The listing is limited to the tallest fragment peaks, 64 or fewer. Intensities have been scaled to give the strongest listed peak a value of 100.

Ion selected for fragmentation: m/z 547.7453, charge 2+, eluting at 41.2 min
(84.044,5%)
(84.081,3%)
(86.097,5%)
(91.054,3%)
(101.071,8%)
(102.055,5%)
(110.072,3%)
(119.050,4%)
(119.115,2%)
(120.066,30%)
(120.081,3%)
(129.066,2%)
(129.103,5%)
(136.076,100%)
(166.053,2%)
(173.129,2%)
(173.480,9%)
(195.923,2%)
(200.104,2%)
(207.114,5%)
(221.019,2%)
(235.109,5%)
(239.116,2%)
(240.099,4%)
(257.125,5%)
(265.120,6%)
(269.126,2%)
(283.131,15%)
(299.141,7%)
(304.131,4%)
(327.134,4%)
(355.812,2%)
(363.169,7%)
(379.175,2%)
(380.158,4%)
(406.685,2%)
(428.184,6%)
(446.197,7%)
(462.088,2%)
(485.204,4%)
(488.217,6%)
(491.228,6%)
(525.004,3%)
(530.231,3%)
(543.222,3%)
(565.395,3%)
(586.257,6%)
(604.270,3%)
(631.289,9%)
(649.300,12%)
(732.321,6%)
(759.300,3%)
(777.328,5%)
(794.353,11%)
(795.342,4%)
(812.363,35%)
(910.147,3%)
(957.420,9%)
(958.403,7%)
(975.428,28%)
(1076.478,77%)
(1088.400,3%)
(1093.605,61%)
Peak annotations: 120.066 = y1 +T; 283.131 = y2 +Y; 446.197 = y3 +Y; 604.270 = y5 +GT; 732.321 = y6 +Q; 235.109 = b2 +YA; 363.169 = b3 +Q; 491.228 = b4 +Q; 649.300 = b6 +GT; 812.363 = b7 +Y; 975.428 = b8 +Y; 102.055 = y1-H2O; 265.120 = y2-H2O; 428.184 = y3-H2O; 586.257 = y5-H2O; 631.289 = b6-H2O; 794.353 = b7-H2O; 795.342 = b7-NH3; 957.420 = b8-H2O; 958.403 = b8-NH3; 207.114 = a2; 200.104 = AQ internal; 257.125 = QQ internal; 299.141 = YY-CO internal; 327.134 = YY internal; 485.204 = GTYY internal; 84.044 = Q-NH3 immonium; 101.071 = Q immonium; 136.076 = Y immonium
Candidate peptides:
- YAQQGTYYT 0.99
Calculated monoisotopic mass: 1093.4716 Da | Precursor mass error: +4.0 ppm | Intensity explained: 59% | Bonds covered: 6 of 8 | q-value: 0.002 | Observed mass: 1093.476 Da

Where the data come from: Species sampled: Homo sapiens. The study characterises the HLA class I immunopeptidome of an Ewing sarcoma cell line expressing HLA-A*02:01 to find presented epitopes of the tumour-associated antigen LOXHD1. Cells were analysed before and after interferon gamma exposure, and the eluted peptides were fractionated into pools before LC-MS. Conditions of this sample: run type: fraction series; strain: SK-N-MC expressing HLA-A*02:01; material: cells; health: Ewing sarcoma; treatment: untreated; extract: HLA class I peptides (bb7.2 immunoprecipitation); fraction: 1. The workflow contained no protease digestion step. What were the spectra measured on? Orbitrap Fusion.